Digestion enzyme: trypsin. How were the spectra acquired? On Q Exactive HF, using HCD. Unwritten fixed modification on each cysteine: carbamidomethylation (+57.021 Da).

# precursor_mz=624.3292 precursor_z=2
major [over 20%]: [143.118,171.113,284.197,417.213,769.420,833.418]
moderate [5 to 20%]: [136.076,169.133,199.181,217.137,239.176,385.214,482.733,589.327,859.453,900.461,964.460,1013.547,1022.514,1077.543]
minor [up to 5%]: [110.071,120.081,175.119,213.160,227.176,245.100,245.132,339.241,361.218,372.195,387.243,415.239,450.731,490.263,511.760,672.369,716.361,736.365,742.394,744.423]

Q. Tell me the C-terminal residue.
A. R = arginine.

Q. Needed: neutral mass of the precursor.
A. Computed: 1246.644 Da. Method: (m/z − 1.00728) × 2.

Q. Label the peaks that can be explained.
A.
175.119	y1 +R
361.218	y3 +SV
490.263	y4 +E
589.327	y5 +V
736.365	y6 +M[Oxidation]
833.418	y7 +P
417.213	y7²⁺
964.460	y8 +M
482.733	y8²⁺
1077.543	y9 +L
171.113	b2 +AV
284.197	b3 +L
415.239	b4 +M
672.369	y6-CH4SO
769.420	y7-CH4SO
385.214	y7-CH4SO²⁺
900.461	y8-CH4SO
450.731	y8-CH4SO²⁺
1013.547	y9-CH4SO
143.118	a2
387.243	a4
213.160	internal VL
217.137	internal LM-CO
245.132	internal LM

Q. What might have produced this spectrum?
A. AVLMPM[Oxidation]VESVR
Match confidence: 99%

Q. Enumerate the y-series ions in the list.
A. y1, y3, y4, y5, y6, y7, y8 and y9.

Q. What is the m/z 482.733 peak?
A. For m/z 482.733, the assignment is y8²⁺: the last 8 residues (MPMVESVR), charge 2+.

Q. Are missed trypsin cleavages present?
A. No.

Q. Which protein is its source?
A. Apolipoprotein AI (F2P81_017461, A0A2U9B5W9), residues 181 to 191 (other genes whose proteins hold it: 1).